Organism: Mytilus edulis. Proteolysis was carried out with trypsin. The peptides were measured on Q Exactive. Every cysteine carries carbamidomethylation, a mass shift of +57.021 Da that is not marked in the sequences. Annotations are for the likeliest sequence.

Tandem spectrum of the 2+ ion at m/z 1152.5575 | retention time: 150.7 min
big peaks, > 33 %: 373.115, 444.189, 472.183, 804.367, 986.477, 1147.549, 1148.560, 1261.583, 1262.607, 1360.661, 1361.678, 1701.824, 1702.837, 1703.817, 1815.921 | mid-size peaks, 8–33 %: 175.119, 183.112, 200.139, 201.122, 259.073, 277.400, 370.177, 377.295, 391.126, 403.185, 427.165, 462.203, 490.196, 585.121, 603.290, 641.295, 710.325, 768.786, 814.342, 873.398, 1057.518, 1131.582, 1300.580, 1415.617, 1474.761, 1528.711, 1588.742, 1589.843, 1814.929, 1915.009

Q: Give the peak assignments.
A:
175.119,y1+
641.295,y5+
804.367,y6+
1147.549,y9+
1261.583,y10+
1360.661,y11+
1701.824,y14+
1814.929,y15+
391.126,b3+
490.196,b4+
603.290,b5+
259.073,b2-H2O+
373.115,b3-H2O+
472.183,b4-H2O+
814.342,b7-NH3+
1702.837,b15-H2O+
1703.817,b15-NH3+
1148.560,y9+ isotope

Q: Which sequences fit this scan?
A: EM(+15.99)NVINNIVNPFVYGFFDR
Estimated probability: 0.99

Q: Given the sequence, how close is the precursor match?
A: Calculated m/z: 1152.5595; error: -1.8 ppm.

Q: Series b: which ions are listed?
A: b3, b4 and b5.

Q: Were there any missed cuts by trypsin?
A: No missed sites.

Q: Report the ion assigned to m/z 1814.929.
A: For m/z 1814.929, the assignment is y15+: the last 15 residues (INNIVNPFVYGFFDR), charge 1+.